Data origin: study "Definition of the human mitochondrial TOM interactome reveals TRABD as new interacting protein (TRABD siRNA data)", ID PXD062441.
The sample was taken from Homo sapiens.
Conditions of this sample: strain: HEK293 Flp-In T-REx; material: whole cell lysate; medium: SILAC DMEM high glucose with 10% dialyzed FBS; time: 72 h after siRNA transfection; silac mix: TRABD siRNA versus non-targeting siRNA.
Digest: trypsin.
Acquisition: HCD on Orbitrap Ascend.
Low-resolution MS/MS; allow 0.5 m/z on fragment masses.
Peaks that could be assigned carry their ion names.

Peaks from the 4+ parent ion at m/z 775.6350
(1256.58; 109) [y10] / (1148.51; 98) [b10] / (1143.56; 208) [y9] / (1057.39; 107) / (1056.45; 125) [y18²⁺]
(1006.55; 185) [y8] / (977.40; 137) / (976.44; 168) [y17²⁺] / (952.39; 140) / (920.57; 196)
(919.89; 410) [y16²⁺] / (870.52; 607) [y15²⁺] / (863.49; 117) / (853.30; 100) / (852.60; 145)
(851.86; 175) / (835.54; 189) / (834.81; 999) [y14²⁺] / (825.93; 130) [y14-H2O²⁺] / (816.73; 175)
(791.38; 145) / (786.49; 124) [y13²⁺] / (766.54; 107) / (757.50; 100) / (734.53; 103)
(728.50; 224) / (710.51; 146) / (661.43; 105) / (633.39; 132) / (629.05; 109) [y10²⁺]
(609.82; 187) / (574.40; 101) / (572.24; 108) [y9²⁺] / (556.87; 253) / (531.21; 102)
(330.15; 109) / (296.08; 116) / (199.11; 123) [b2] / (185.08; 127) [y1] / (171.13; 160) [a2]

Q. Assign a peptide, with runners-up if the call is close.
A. VVETDPSPYC(cam)IVAPDTVIHC(cam)EGEPIK(+8)R(+10)
Confidence in the match: almost certain

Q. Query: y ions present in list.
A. y1, y8, y9, y10, y13, y14, y15, y16, y17 and y18.

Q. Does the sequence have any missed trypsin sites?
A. The peptide contains none.